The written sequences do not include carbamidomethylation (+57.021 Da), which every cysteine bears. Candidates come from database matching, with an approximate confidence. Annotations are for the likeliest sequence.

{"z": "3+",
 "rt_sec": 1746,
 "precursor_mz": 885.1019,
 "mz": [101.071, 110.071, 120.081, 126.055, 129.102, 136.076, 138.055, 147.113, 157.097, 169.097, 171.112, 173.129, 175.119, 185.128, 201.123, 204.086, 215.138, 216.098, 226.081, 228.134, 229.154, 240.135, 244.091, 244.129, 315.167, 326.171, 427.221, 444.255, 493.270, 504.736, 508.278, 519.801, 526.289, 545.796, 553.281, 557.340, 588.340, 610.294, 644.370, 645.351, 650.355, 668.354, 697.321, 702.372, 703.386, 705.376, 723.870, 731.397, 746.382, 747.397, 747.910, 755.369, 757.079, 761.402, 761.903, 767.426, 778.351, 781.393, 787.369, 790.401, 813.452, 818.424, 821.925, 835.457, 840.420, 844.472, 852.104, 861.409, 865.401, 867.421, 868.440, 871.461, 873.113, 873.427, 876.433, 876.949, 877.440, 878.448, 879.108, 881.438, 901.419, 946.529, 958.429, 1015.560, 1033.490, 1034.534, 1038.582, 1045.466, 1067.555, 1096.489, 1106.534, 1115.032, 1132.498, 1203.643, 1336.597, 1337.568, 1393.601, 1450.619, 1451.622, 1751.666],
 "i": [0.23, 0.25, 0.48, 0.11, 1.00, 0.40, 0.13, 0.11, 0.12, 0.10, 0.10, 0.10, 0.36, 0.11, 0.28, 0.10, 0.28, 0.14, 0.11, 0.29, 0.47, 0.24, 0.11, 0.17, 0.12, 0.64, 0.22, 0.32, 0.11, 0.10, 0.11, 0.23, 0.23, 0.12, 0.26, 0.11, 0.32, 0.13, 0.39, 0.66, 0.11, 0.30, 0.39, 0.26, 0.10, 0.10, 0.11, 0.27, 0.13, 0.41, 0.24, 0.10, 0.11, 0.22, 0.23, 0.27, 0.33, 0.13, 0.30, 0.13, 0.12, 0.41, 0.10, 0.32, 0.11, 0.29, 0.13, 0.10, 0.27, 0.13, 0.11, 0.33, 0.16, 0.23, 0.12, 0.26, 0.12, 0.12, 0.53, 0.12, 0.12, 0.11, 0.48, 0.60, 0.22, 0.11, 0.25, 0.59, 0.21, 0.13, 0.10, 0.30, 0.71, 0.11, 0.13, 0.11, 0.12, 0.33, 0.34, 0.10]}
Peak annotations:
| m/z | ion |
|---|---|
| 175.119 | y1 |
| 553.281 | y5 |
| 610.294 | y6 |
| 697.321 | y7 |
| 901.419 | y9 |
| 958.429 | y10 |
| 1045.466 | y11 |
| 1132.498 | y12 |
| 1336.597 | y14 |
| 1393.601 | y15 |
| 1450.619 | y16 |
| 444.255 | b4 |
| 557.340 | b5 |
| 644.370 | b6 |
| 731.397 | b7 |
| 818.424 | b8 |
| 946.529 | b9 |
| 545.796 | b11^2+ |
| 761.402 | b16^2+ |
| 876.949 | b19^2+ |
| 493.270 | b10-H2O^2+ |
| 650.355 | b14-H2O^2+ |
| 868.440 | b19-NH3^2+ |
| 879.108 | precursor-H2O^3+ |
| 228.134 | int LGG |
| 315.167 | int GSLG |
| 120.081 | imm F |
| 761.903 | b16^2+ isotope |
| 1451.622 | y16 isotope |
Peptide call: SSLRISSSKGSLGGGFSSGGFSGGSFSR
Probability correct: 99%
Modified residues: none; Chemical formula: C112H177N35O40; Calculated monoisotopic mass: 2652.2892 Da; Backbone bonds with an ion: 18 of 27; Source protein: Keratin, type I cytoskeletal 10 (KRT10, P13645); Species: Homo sapiens; Residues whose order the peaks leave open: S1-R4, G10-S11, G15-F16, G20-F21, G24-S27

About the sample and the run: The sample analysed here came from Homo sapiens. Fragment ions were generated by HCD.